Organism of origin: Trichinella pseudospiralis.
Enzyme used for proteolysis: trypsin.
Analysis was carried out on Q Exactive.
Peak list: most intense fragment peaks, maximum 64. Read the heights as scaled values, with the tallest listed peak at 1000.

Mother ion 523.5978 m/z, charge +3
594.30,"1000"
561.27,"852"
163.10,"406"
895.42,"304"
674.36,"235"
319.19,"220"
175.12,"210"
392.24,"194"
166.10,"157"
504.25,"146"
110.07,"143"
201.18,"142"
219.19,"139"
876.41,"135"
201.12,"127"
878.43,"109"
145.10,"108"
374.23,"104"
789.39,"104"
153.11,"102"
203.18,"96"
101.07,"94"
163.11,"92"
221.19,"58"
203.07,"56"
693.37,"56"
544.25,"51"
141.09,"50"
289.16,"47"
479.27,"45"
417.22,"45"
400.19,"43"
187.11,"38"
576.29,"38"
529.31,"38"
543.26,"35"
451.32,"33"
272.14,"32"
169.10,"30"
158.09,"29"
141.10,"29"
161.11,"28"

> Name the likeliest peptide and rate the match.
[+304.2054]-SSDVSDLGSQNR - 99%

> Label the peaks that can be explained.
mz,ion
101.07,immonium Q
158.09,y1-NH3
169.10,internal-VS-H2O
175.12,y1
187.11,internal-VS
203.07,internal-SD
272.14,y2-NH3
289.16,y2
392.24,b1
400.19,y3-NH3
417.22,y3
479.27,b2
504.25,y4
543.26,y5-H2O
544.25,y5-NH3
561.27,y5
576.29,b3-H2O
594.30,b3
674.36,y6
693.37,b4
789.39,y7
876.41,y8
895.42,b6

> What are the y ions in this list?
y1, y2, y3, y4, y5, y6, y7 and y8.

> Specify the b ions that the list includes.
b1, b2, b3, b4 and b6.

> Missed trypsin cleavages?
None were missed.

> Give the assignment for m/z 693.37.
m/z 693.37, ion b4, the first 4 residues (SSDV), charge 1+.